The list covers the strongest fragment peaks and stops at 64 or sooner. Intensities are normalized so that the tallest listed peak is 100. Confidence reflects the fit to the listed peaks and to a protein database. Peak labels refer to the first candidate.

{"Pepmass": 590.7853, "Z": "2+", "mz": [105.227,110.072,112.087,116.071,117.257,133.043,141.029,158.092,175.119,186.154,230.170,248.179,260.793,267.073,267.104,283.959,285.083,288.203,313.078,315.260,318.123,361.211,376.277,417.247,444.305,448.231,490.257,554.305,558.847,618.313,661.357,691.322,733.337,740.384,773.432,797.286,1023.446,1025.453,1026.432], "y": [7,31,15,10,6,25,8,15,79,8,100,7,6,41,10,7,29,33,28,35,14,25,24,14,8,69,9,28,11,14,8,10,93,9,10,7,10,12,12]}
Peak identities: 112.087 immonium R-NH3, 133.043 immonium C(cam), 158.092 y1-NH3, 175.119 y1, 230.170 tag ion, 318.123 y2-NH3, 361.211 b1, 448.231 y3, 490.257 b2, 618.313 b3, 691.322 y5, 733.337 b4
Candidate: (+229.16)-MEQDLC(+57.02)R
Conf.: 90%
Alternatives: none close
Modifications: a TMT 6/10/11-plex tag on the N-terminus and carbamidomethylation on C6
Formula: C44[13C]4H82N13[15N]O16S2
Share of listed intensity explained: 53%
Backbone bonds with an ion: 5 of 6
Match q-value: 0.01
Protein match: NUAK family SNF1-like kinase 1 (NUAK1, O60285)
Species: Homo sapiens
Precursor neutral mass: 1179.556 Da

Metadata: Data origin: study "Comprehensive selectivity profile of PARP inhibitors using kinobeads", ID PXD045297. Sample source (organism): Homo sapiens. Lysate mix (HEK293, K-562, placenta, HepG2) incubated with kinobeads and inhibitor dose series (30 uM start, 5-fold dilution); TMT labelled, no offline fractionation, Orbitrap LC-MS/MS. Experimental condition: material: lysate mix of HEK293, K-562, HepG2 cells and placenta; method: kinobeads pull-down, TMT labelled. Peptides were produced with trypsin as the protease.